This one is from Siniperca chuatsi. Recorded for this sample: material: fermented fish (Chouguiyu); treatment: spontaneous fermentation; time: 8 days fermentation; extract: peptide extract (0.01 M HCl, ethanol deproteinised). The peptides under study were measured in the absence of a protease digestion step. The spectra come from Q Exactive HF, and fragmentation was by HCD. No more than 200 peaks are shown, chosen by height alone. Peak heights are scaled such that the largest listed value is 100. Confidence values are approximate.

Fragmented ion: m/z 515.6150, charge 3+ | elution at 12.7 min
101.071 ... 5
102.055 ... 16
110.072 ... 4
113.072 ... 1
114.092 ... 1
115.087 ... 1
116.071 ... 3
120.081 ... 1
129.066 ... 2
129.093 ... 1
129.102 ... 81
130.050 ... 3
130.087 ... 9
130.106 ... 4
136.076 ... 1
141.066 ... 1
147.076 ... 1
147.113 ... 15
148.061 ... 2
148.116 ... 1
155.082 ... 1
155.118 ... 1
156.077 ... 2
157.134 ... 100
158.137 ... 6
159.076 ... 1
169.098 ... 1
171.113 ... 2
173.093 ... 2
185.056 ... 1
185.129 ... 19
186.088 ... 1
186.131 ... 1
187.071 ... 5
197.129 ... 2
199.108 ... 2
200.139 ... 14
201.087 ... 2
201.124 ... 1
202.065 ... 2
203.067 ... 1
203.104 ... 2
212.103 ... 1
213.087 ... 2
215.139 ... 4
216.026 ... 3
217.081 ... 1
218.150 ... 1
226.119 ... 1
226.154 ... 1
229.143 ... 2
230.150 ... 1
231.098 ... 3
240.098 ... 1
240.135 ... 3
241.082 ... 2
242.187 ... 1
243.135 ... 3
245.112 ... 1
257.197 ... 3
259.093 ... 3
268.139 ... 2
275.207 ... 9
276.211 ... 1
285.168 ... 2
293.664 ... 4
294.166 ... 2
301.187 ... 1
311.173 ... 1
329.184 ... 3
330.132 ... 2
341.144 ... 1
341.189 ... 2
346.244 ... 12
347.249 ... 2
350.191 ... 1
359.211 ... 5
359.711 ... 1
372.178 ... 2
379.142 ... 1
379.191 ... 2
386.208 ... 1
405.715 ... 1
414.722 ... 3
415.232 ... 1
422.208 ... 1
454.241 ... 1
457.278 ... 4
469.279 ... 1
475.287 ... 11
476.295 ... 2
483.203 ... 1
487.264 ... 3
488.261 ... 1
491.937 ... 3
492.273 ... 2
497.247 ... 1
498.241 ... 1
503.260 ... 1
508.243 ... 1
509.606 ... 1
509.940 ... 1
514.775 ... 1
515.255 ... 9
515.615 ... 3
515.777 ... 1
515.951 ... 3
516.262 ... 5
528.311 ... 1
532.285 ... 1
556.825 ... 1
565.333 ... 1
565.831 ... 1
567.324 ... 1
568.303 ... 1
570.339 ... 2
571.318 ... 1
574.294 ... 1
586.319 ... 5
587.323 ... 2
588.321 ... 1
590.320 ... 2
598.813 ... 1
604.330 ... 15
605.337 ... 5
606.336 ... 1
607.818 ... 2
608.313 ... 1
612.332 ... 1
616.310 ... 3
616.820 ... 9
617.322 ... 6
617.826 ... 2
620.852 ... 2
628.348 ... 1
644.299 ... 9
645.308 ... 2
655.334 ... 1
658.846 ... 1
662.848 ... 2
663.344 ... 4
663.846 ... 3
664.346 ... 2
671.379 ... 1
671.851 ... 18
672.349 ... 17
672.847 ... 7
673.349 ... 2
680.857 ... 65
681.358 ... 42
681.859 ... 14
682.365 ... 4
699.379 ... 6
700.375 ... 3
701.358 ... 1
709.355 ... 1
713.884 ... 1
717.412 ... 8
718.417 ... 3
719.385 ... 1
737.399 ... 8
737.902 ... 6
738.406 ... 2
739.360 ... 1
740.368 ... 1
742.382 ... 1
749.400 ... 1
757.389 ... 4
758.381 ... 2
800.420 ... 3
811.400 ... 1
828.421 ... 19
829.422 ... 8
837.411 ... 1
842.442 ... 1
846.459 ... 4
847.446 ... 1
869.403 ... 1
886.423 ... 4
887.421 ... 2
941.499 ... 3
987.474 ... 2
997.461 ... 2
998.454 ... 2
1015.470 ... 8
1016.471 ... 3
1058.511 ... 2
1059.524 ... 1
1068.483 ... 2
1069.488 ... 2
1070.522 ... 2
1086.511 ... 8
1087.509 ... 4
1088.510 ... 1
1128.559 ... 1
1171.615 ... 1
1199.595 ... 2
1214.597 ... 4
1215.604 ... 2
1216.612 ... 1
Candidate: AIQRTEELEEAKK
Confidence: 0.99
Mods: none
Formula: C65H113N19O24
Precursor error: +1.7 ppm
Bonds covered: 10 of 12
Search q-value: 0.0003
Measured neutral mass: 1543.823 Da
Interpreted peaks:
ion	m/z
a2	157.134
y1-H2O	129.102
y11²⁺	680.857
y11²⁺+i	681.358
b2	185.129
b7	828.421
y11-H2O²⁺	671.851
y11-H2O²⁺+i	672.349
Imm-E	102.055
y1	147.113
y5	604.330
y11²⁺+2i	681.859
int(AK)	200.139
y3	346.244
y4	475.287
y2	275.207
int(QRTE)	515.255
y1-NH3	130.087
y12²⁺	737.399
b7+i	829.422
y6	717.412
y11-H2O²⁺+2i	672.847
a2+i	158.137
b6	699.379
y12²⁺+i	737.902
y5-H2O	586.319
Imm-Q	101.071
y5+i	605.337
y6²⁺	359.211
y1-H2O+i	130.106
y4-H2O	457.278
y7	846.459
int(EL-CO)	215.139
y11²⁺+3i	682.365
y5-H2O²⁺	293.664
int(EE)	259.093
y2-H2O	257.197
y12³⁺	491.937
int(TE)	231.098
b8	941.499
y6+i	718.417
parent³⁺	515.615
parent³⁺+i	515.951
int(EAK)	329.184
int(EL)	243.135
int(EEA)	330.132
int(TE-CO)	203.104
int(EA)	201.087
y5-H2O²⁺+i	294.166
y12²⁺+2i	738.406
b10	1199.595
int(EE-H2O)	241.082
y11-H2O²⁺+3i	673.349
int(EA-CO)	173.093
y4+i	476.295
int(TE-H2O)	213.087
int(QR)	285.168
y5-H2O+i	587.323
y10-H2O²⁺	607.818
int(EEL)	372.178
y12³⁺+i	492.273
y4-H2O²⁺	229.143
y3+i	347.249
b5	570.339
b6-H2O²⁺	341.189
y11³⁺	454.241
y2+i	276.211
y5+2i	606.336
b6²⁺	350.191
a6	671.379
y1+i	148.116
parent-H2O³⁺	509.606
b7-NH3	811.400
y6²⁺+i	359.711
int(EAK-H2O)	311.173
y5-H2O+2i	588.321
b2+i	186.131
parent-H2O³⁺+i	509.940